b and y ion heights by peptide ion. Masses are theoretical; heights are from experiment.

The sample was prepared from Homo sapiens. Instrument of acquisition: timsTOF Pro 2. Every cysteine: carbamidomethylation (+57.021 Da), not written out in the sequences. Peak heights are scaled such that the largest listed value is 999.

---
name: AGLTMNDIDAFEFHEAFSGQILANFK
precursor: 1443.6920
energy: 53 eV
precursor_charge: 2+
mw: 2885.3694
mzs: [479.261,816.392,931.419,1195.647,1562.694]
intensities: [325,125,762,999,262]
label: ["y4","b8","b9","y11","b14"]

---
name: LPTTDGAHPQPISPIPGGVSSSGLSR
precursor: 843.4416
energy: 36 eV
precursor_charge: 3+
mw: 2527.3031
mzs: [211.144,432.257,502.262,509.751,519.289,558.804,606.321,607.330,614.820,650.846,693.353,706.862,868.471,906.464,1003.517,1018.495,1300.686,1315.664,1525.801]
intensities: [370,419,999,308,358,142,130,74,216,302,290,345,247,80,364,216,74,185,154]
label: ["b2","y4","y11^2","b10^2","y5","y12^2","y6","y13^2","b12^2","y14^2","y7","b14^2","y18^2","y10","y11","b10","y14","b13","b15"]

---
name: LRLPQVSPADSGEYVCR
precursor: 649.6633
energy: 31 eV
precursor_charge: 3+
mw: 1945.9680
mzs: [304.698,335.150,354.232,383.277,397.748,434.218,446.274,481.793,539.306,577.251,597.281,608.388,620.767,675.854,707.456,726.324,783.345,794.488,870.377,962.578,985.404,1056.442,1077.605,1153.494,1221.659,1240.526,1350.701]
intensities: [893,723,627,457,489,584,627,425,510,999,478,659,914,383,436,255,404,553,404,117,117,542,340,213,276,276,319]
label: ["b5^2","y2","b6^2","b3","b7^2","y3","b8^2","b9^2","b10^2","y10^2","y4","b5","y11^2","b13^2","b6","y5","y6","b7","y7","b9","y8","y9","b10","y10","b12","y11","b13"]

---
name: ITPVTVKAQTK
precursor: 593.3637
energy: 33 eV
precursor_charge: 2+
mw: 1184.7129
mzs: [248.160,447.256,575.351,674.420,775.467,874.536,971.588]
intensities: [462,507,611,149,999,790,164]
label: ["y2","y4","y5","y6","y7","y8","y9"]

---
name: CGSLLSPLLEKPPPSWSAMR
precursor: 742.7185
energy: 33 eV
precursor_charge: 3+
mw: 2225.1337
mzs: [305.091,418.175,466.226,514.753,531.260,578.800,699.864,745.408,756.406,804.932,834.393,848.448,904.990,931.445,941.512,961.532,1005.048,1028.498,1033.559,1070.555,1156.593,1285.636]
intensities: [329,725,643,506,301,698,520,848,287,342,150,999,506,205,739,287,329,137,164,329,424,712]
label: ["b3","b4","y8^2","y9^2","b5","y10^2","y12^2","b14^2","y13^2","y14^2","y7","y15^2","y16^2","y8","b9","y17^2","y18^2","y9","y19^2","b10","y10","y11"]

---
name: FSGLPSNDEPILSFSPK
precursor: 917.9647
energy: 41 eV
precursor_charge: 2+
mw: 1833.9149
mzs: [244.166,292.129,331.198,405.213,478.266,502.266,565.298,589.298,678.382,791.466,818.368,888.519,1017.562,1132.589,1246.631,1270.631,1333.663,1430.716,1600.822]
intensities: [478,999,797,361,266,351,361,266,446,106,234,276,255,584,351,117,255,255,361]
label: ["y2","b3","y3","b4","y4","b5","y5","b6","y6","y7","b8","y8","y9","y10","y11","b12","y12","y13","y15"]

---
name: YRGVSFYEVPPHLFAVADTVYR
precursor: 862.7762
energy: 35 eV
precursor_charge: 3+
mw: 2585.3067
mzs: [338.182,501.738,538.298,551.272,646.343,694.870,710.362,716.854,724.362,743.396,773.396,846.930,882.449,894.468,931.983,1002.468,1025.015,1041.536,1056.033,1101.536,1154.620]
intensities: [256,593,325,372,581,999,476,709,360,116,488,116,848,302,581,534,360,128,349,581,116]
label: ["y2","b8^2","y4","b9^2","y11^2","y12^2","b6","b12^2","y6","y13^2","b13^2","b14^2","b15^2","y8","b16^2","b8","b18^2","y9","y18^2","b9","y10"]

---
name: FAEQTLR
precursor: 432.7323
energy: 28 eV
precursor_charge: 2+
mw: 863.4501
mzs: [288.203,348.155,389.251,517.309,646.352,717.389]
intensities: [360,68,217,584,999,550]
label: ["y2","b3","y3","y4","y5","y6"]

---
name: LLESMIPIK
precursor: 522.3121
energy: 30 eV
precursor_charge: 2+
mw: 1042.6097
mzs: [260.197,357.250,443.250,470.334,574.291,601.374,688.406,817.449]
intensities: [150,915,60,60,265,90,247,999]
label: ["y2","y3","b4","y4","b5","y5","y6","y7"]

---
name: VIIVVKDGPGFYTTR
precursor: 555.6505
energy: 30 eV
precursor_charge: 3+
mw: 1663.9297
mzs: [276.167,326.244,377.214,540.278,571.285,620.820,670.354,687.346,726.896,841.420,898.442,1013.469,1141.564,1240.632]
intensities: [227,91,490,736,999,763,654,227,109,118,245,372,345,472]
label: ["y2","b3","y3","y4","y10^2","y11^2","y12^2","y5","y13^2","y7","y8","y9","y10","y11"]

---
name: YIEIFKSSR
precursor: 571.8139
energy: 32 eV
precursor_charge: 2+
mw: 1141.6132
mzs: [277.155,349.183,406.197,477.278,519.281,624.346,737.430,866.473,979.557]
intensities: [215,99,318,384,116,524,483,999,252]
label: ["b2","y3","b3","y4","b4","y5","y6","y7","y8"]